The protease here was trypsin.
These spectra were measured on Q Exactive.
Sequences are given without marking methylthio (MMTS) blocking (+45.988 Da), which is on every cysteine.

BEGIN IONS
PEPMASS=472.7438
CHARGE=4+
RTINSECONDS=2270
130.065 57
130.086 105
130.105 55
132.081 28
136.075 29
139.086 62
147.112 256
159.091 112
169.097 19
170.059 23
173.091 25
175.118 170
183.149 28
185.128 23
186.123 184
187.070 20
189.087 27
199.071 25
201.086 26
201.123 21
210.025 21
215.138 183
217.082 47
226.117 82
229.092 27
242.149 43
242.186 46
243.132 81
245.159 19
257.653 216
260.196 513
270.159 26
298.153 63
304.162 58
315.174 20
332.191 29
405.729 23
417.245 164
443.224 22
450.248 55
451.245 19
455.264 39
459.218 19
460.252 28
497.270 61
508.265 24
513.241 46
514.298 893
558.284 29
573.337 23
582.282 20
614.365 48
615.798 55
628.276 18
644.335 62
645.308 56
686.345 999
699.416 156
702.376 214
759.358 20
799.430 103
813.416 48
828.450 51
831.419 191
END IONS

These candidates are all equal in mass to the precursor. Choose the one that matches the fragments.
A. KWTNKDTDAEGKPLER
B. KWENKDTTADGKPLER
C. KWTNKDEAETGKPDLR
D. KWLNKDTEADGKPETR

Candidate A, KWTNKDTDAEGKPLER.

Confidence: confident
Annotated peaks: y1 at 175.118 | y2 at 304.162 | y3 at 417.245 | y4 at 514.298 | y4++ at 257.653 | y6 at 699.416 | y7 at 828.450 | y8++ at 450.248 | y10++ at 558.284 | y11++ at 615.798 | y4-NH3 at 497.270 | y7-H2O++ at 405.729 | b2-NH3 at 298.153 | b4-NH3 at 513.241 | internal-TNKD at 459.218 | immonium W at 159.091